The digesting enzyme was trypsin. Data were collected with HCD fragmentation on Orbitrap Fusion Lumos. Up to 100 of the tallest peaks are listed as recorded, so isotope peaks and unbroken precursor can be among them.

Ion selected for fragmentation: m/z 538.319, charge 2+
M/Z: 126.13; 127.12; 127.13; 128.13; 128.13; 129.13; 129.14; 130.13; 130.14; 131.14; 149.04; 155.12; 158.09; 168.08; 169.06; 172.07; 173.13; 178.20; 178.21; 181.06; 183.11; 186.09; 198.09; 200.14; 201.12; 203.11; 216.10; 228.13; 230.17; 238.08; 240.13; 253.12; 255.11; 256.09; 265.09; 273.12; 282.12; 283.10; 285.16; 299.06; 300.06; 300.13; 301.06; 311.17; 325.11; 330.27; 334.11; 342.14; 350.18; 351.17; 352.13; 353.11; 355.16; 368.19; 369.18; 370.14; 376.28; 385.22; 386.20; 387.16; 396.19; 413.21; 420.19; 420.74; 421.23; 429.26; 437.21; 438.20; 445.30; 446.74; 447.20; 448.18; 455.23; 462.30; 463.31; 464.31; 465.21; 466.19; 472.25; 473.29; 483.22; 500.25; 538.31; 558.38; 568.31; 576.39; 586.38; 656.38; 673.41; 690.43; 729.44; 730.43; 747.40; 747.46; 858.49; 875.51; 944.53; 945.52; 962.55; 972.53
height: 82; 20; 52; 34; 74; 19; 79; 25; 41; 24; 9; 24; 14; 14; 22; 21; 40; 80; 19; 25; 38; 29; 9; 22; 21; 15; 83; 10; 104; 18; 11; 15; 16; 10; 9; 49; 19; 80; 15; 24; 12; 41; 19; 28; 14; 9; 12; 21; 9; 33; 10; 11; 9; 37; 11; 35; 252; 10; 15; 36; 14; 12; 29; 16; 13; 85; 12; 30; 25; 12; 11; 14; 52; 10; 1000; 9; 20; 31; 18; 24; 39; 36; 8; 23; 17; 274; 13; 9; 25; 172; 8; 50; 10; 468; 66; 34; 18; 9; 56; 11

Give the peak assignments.
mz,ion
463.31,y2
747.46,y5
576.39,y3
376.28,y1
690.43,y4
230.17,whole tag
429.26,y6-H2O(2+)
216.10,internal-SQ
126.13,reporter
129.14,reporter
128.13,reporter
858.49,y6-NH3
962.55,y7
127.13,reporter
730.43,y5-NH3
273.12,internal-SQG
130.14,reporter
300.13,internal-QGN
173.13,a2
483.22,b5-NH3
183.11,b2-H2O
368.19,b4-H2O
387.16,internal-SQGN
500.25,b5
128.13,reporter
875.51,y6
186.09,internal-QG
311.17,b3-H2O
130.13,reporter
445.30,y2-H2O
673.41,y4-NH3
131.14,reporter
558.38,y3-H2O
200.14,internal-NI-CO
172.07,internal-GN
201.12,b2
127.12,reporter
129.13,reporter
944.53,y7-H2O
472.25,a5
255.11,internal-SQG-H2O
386.20,b4
285.16,internal-GNI
158.09,internal-QG-CO
413.21,internal-QGNI
369.18,b4-NH3
228.13,internal-NI
945.52,y7-NH3
198.09,internal-SQ-H2O
464.31,y2+i
729.44,y5-H2O

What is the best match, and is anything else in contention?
{"ISQGNISK(tmt)": 0.99}

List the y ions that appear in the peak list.
y1, y2, y3, y4, y5, y6 and y7.

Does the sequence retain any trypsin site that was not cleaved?
The peptide contains none.

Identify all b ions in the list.
b2, b4 and b5.

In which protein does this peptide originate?
Signal recognition particle subunit SRP72 (Srp72, F8VQC1), residues 384 to 391.